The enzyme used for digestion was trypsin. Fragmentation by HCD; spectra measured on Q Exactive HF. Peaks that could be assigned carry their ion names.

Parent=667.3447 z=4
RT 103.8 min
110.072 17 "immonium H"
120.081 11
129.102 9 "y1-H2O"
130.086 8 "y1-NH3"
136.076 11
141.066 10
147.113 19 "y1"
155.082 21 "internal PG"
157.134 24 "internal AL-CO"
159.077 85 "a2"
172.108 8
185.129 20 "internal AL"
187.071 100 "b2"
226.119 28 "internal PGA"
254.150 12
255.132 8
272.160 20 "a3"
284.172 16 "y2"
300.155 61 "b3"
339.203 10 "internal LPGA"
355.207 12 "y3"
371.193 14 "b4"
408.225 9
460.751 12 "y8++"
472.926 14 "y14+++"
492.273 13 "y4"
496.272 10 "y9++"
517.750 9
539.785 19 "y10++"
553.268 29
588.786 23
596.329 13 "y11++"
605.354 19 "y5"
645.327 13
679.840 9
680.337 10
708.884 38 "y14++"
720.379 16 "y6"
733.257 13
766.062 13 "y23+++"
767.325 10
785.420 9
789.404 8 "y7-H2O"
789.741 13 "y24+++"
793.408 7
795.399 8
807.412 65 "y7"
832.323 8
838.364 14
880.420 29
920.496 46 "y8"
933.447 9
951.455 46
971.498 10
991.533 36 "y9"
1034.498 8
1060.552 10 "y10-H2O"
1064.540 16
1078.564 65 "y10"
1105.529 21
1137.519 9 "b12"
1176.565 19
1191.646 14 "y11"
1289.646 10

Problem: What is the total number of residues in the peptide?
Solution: Length: 27 residues.

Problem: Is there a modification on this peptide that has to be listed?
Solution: No, nothing to report.

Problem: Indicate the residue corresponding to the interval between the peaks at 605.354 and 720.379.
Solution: Peak-to-peak difference 115.025; matches aspartate (D), residue mass 115.027.

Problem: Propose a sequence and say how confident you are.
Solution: DALASAAGHLDDLPGALSALSDLHAHK (0.99)

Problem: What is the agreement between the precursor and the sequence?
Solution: Error in ppm: +1.4 (calculated m/z 667.3438).

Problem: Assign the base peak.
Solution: That peak, m/z 187.071, is b2: the first 2 residues (DA), charge 1+.

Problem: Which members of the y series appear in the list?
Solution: y1, y2, y3, y4, y5, y6, y7, y8, y9, y10, y11, y14, y23 and y24.